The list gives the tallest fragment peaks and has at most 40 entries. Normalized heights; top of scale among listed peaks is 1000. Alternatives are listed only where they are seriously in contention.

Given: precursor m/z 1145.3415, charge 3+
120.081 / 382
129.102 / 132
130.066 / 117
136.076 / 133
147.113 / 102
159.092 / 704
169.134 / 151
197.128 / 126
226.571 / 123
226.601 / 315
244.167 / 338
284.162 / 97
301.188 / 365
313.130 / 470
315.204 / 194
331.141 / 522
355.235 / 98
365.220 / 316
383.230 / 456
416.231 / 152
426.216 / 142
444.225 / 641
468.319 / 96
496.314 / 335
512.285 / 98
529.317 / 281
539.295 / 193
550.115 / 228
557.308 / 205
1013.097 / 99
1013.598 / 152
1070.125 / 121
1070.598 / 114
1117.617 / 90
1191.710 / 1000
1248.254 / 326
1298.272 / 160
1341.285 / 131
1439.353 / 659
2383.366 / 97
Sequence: GSWLLPVSVIPFLGPSLYLLLRPAVSETIAPK
Conf.: very likely
PTMs: none
Formula: C166H265N37O41
Calculated mass: 3432.9789 Da
Error: +6.9 ppm
Intensity explained: 79%
Cleavages seen: 10 of 31
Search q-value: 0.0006
Fragment ions: {"y(1)": 147.11, "y(2)": 244.17, "y(3)": 315.20, "y(19)^2": 1013.10, "y(22)^2": 1191.71, "y(23)^2": 1248.25, "y(25)^2": 1341.29, "y(27)^2": 1439.35, "b(3)": 331.14, "b(4)": 444.23, "b(5)": 557.31, "y(1)-H2O": 129.10, "b(3)-H2O": 313.13, "b(4)-H2O": 426.22, "b(5)-H2O": 539.30, "a(4)": 416.23, "a(5)": 529.32, "internal-PV-CO": 169.13, "internal-PV": 197.13, "internal-PVS": 284.16, "internal-PVSV": 383.23, "internal-PVSVI": 496.31, "internal-PFLGP": 512.29, "immonium F": 120.08, "immonium Y": 136.08, "immonium W": 159.09, "y(19)^2 iso1": 1013.60}

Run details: Material from Arabidopsis thaliana was analysed. Proteins were subjected to digestion with trypsin. MS instrument: Orbitrap Exploris 240 | fragmentation: HCD.